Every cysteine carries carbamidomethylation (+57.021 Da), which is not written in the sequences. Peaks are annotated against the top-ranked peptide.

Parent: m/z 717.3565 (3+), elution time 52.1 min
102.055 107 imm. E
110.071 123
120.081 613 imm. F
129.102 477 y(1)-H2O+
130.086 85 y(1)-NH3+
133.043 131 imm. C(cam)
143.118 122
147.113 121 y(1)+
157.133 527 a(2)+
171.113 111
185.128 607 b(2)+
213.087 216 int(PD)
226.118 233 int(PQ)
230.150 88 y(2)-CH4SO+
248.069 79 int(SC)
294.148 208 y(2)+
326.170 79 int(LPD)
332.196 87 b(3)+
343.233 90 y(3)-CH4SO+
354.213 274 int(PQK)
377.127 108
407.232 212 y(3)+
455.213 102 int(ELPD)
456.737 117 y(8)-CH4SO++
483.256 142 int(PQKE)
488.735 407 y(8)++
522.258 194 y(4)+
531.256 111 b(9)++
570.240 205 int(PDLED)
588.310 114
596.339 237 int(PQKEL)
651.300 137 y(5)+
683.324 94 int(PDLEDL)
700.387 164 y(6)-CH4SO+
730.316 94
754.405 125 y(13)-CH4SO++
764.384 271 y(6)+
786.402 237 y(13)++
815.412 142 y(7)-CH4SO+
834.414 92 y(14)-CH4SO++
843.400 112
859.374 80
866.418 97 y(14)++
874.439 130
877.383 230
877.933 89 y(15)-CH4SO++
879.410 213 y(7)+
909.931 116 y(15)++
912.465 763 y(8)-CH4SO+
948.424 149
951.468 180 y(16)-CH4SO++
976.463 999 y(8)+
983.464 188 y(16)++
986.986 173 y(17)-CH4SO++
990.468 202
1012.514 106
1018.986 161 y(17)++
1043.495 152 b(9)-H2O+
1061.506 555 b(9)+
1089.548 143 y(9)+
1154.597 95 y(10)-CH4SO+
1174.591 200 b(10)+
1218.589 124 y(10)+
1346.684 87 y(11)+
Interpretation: IAFSCPQKELPDLEDLM(+15.99)K
P(correct): 0.99
PTMs: oxidation on M17
Chemical formula: C94H152N22O31S2
Theoretical neutral mass: 2149.0435 Da
Precursor error: +1.9 ppm
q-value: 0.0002
Organism: Homo sapiens
Observed mass: 2149.048 Da

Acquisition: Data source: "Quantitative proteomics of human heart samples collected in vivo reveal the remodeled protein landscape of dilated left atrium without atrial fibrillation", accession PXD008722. Biological source: Homo sapiens. Sample conditions: material: right atrium biopsy; clinical group: mitral valve regurgitation; fraction: 1. The proteins were cleaved with trypsin. MS/MS on Q Exactive, fragmentation by HCD.